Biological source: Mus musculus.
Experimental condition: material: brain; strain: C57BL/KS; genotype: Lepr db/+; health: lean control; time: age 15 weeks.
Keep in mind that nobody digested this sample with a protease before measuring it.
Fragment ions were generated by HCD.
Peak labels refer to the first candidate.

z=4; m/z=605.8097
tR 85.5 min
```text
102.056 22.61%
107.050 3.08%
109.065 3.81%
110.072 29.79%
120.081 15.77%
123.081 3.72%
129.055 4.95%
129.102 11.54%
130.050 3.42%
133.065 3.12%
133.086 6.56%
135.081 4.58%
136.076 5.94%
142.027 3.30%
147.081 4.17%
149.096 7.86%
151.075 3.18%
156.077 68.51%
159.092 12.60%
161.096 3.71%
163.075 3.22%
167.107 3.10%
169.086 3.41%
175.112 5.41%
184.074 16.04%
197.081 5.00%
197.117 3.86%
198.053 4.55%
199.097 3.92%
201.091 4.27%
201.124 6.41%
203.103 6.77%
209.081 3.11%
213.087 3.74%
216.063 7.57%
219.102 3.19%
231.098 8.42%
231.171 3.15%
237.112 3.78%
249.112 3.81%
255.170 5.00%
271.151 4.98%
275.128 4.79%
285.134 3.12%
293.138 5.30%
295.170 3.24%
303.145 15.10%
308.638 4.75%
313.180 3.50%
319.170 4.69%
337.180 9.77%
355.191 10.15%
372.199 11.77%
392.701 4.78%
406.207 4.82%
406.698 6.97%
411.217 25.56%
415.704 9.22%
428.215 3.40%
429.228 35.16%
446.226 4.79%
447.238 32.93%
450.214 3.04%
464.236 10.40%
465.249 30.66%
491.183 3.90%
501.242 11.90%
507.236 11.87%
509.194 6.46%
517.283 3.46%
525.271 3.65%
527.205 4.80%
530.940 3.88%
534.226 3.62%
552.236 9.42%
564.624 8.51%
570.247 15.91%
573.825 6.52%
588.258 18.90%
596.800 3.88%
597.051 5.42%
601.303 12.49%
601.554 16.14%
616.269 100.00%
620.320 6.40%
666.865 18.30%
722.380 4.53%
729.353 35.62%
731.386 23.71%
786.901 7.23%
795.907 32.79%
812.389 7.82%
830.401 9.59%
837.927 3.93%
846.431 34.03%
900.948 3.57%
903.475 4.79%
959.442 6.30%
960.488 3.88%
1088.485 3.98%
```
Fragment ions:
m/z 102.056: immonium E
m/z 110.072: immonium H
m/z 120.081: immonium F
m/z 156.077: y1
m/z 159.092: immonium W
m/z 203.103: internal-TE-28
m/z 213.087: internal-TE-18
m/z 231.098: internal-TE
m/z 271.151: b2
m/z 285.134: y2-18
m/z 303.145: y2
m/z 308.638: b5^2+
m/z 372.199: b3
m/z 406.698: b7-18^2+
m/z 415.704: b7^2+
m/z 450.214: y3
m/z 465.249: internal-LGFF
m/z 501.242: b4
m/z 507.236: y4
m/z 517.283: y8^2+
m/z 530.940: y12^3+
m/z 564.624: y13^3+
m/z 573.825: y9^2+
m/z 601.303: precursor-18^4+
m/z 601.554: precursor-17^4+
m/z 616.269: b5
m/z 620.320: y5
m/z 666.865: y10^2+
m/z 722.380: y11-18^2+
m/z 729.353: b6
m/z 731.386: y11^2+
m/z 786.901: y12-18^2+
m/z 795.907: y12^2+
m/z 812.389: b7-18
m/z 830.401: b7
m/z 846.431: y13^2+
m/z 900.948: b14^2+
m/z 959.442: b8
m/z 960.488: y15^2+
m/z 1088.485: b9
Top candidate: RNTEDLTEEWLREKLGFFH
Conf.: near certain
Modified residues: none | Chemical formula: C109H162N30O33 | Calculated mass: 2419.1921 Da | Intensity explained: 61% | Cleavages seen: 15 of 18 | Source protein: Glia maturation factor beta (Gmfb, Q9CQI3) | Taxon: Mus musculus | Neutral mass: 2419.210 Da